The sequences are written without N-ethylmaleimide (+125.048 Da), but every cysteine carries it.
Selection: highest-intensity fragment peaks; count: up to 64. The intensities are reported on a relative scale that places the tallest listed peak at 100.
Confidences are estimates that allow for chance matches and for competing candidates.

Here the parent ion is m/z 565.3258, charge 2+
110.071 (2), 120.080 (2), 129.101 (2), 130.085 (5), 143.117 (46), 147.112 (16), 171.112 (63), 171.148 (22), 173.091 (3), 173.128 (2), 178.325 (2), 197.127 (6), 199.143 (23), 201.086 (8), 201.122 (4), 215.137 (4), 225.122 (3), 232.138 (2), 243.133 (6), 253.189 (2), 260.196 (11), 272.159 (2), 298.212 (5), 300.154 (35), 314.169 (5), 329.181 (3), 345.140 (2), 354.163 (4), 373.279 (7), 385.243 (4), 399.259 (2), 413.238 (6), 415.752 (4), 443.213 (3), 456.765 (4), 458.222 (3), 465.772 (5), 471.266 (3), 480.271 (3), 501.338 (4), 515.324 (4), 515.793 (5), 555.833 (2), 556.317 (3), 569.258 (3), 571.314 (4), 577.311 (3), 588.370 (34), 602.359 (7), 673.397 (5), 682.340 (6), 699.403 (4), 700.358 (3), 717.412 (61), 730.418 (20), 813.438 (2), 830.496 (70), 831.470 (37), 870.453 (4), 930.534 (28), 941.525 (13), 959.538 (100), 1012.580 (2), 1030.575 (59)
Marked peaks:
y8 959.54
y7 830.50
b2 171.11
y6 717.41
y9 1030.58
a2 143.12
b3 300.15
y5 588.37
y1 147.11
y8-H2O 941.53
y2 260.20
int. AE 201.09
y3 373.28
b4 413.24
int. EL 243.13
int. AEL 314.17
y9^2 515.79
y1-NH3 130.09
y6-H2O 699.40
int. EL-CO 215.14
y4 501.34
a4 385.24
b8 870.45
y7^2 415.75
int. SQL 329.18
int. AE-CO 173.09
int. EL-H2O 225.12
int. LESQ 458.22
y8^2 480.27
y8-H2O^2 471.27
prec-H2O^2 556.32
int. AELE 443.21
y1-H2O 129.10
a3 272.16
int. ESQ 345.14
Top hit: VAELESQLLK (99%)
Modified residues: none
Molecular formula: C50H88N12O17
Calculated monoisotopic mass: 1128.6390 Da
Precursor neutral mass: 1128.637 Da
Order taken from the database: none
Looks chimeric with: VVVTGASGLLGR/2 at m/z 564.84, with b2 199.14, y2 232.14, b3 298.21, b4 399.26, y5 515.32, y6 602.36, y7 673.40, y8 730.42, y9 831.47, y10 930.53

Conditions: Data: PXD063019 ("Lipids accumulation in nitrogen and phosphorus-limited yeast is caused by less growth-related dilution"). Species in the dataset: Yarrowia lipolytica and Rhodotorula toruloides. Conditions of this sample: strain: IFO0880; material: cells; method: label-free data-dependent acquisition, Orbitrap Fusion Lumos. Digestion was done with trypsin. Fragmentation type: HCD.